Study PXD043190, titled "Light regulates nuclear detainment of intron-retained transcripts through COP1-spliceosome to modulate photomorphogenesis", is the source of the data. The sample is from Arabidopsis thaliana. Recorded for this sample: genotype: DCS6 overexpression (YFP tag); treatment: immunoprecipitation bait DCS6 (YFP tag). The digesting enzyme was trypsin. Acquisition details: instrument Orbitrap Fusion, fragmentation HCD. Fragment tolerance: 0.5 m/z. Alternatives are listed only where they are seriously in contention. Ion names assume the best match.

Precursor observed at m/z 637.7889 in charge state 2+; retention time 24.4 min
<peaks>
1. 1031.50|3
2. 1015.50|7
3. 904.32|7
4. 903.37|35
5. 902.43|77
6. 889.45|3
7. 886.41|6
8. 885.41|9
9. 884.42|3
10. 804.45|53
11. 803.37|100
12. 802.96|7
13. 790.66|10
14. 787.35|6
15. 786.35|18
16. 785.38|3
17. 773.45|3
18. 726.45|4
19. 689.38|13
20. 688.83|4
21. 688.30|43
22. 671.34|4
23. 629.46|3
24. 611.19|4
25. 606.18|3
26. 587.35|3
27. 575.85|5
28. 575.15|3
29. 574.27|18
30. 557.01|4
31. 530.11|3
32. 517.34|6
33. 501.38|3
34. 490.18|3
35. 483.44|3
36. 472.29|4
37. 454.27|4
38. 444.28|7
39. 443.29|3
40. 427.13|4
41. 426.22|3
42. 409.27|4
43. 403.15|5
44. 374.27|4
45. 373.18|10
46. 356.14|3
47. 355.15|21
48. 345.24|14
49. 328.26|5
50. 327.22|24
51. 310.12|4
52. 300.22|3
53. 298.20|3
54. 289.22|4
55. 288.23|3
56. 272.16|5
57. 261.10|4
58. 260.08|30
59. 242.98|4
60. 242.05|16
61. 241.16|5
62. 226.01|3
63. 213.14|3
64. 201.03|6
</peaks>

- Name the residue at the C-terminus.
  Residue: arginine (R).

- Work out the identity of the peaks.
  242.05 = b3-H2O; 260.08 = b3; 272.16 = y2-NH3; 289.22 = y2; 355.15 = b4-H2O; 356.14 = b4-H2O iso1; 373.18 = b4; 403.15 = y3; 444.28 = a5; 454.27 = b5-H2O; 472.29 = b5; 517.34 = y4; 574.27 = y5; 575.15 = y5 iso1; 587.35 = b6; 671.34 = y6-NH3; 688.30 = y6; 785.38 = y7-H2O; 786.35 = y7-NH3; 787.35 = y7-NH3 iso1; 803.37 = y7; 804.45 = y7 iso1; 884.42 = y8-H2O; 885.41 = y8-NH3; 886.41 = y8-NH3 iso1; 902.43 = y8; 903.37 = y8 iso1; 1015.50 = y9

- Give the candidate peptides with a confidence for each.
  GDSLVDNGNNNR, 0.99

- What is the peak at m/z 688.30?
  The signal at m/z 688.30 corresponds to y6, namely the last 6 residues (NGNNNR), charge 1+.